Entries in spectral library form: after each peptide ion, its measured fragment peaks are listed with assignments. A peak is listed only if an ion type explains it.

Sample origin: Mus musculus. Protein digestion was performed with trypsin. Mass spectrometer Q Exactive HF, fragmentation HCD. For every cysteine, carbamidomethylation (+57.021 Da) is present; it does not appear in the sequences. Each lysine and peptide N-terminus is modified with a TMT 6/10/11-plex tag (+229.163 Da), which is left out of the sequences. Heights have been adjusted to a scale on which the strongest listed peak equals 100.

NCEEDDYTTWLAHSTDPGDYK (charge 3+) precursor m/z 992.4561
```text
(136.076,44) [imm(Y)];
(159.092,82) [imm(W)];
(207.088,4) [int(HS-H2O)];
(209.104,15) [int(AH)];
(225.098,14) [int(HS)];
(230.170,65) [cleaved tag];
(260.139,5) [int(TW-CO)];
(288.134,6) [int(TW)];
(296.136,6) [int(AHS)];
(344.213,6) [b1];
(376.275,25) [y1];
(441.173,7) [int(HSTD)];
(504.244,6) [b2];
(539.339,59) [y2];
(633.286,5) [b3];
(762.329,7) [b4];
(808.441,100) [y5];
(877.356,22) [b5];
(1111.543,4) [y8];
(1155.443,8) [b7];
(1238.481,5) [b8-H2O];
(1256.493,14) [b8];
(1339.532,24) [b9-H2O];
(1357.541,13) [b9]
```
Assignment confidence: 0.99

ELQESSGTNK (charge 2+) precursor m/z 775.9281
```text
(230.170,100) [cleaved tag];
(258.108,2) [int(QE)];
(331.217,22) [a1];
(359.212,45) [b1];
(376.275,16) [y1];
(444.301,10) [a2];
(472.296,19) [b2];
(490.318,10) [y2];
(572.361,8) [a3];
(591.365,5) [y3];
(600.356,19) [b3];
(648.388,9) [y4];
(701.403,7) [a4];
(711.391,1) [b4-H2O];
(729.398,19) [b4];
(735.421,10) [y5];
(788.436,2) [a5];
(805.426,1) [y6-NH3];
(816.431,10) [b5];
(822.452,13) [y6];
(885.451,2) [b6-H2O];
(903.459,2) [b6];
(933.486,2) [y7-H2O];
(951.492,5) [y7];
(960.480,2) [b7];
(1061.535,2) [b8];
(1062.523,1) [y8-NH3];
(1079.552,2) [y8];
(1192.635,3) [y9]
```
Assignment confidence: 0.99

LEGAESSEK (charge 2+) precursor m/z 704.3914
```text
(230.170,100) [cleaved tag];
(315.259,12) [a1];
(343.254,11) [b1];
(376.275,14) [y1];
(444.302,5) [a2];
(472.297,13) [b2];
(505.318,4) [y2];
(529.319,6) [b3];
(572.360,4) [a4];
(592.351,4) [y3];
(600.355,7) [b4];
(679.383,12) [y4];
(701.403,2) [a5];
(729.397,8) [b5];
(808.424,2) [y5];
(816.429,2) [b6];
(879.460,1) [y6];
(903.462,2) [b7];
(936.483,7) [y7];
(1004.510,1) [a8];
(1032.503,2) [b8];
(1065.531,8) [y8]
```
Assignment confidence: 0.99

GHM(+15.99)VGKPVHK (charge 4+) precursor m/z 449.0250
```text
(230.170,100) [cleaved tag];
(257.171,10) [y2 2+];
(376.275,50) [y1];
(513.335,23) [y2];
(542.820,11) [b6 2+];
(543.291,10) [a3];
(571.286,13) [b3];
(612.403,2) [y3];
(709.456,6) [y4];
(727.377,4) [b5]
```
Assignment confidence: 0.98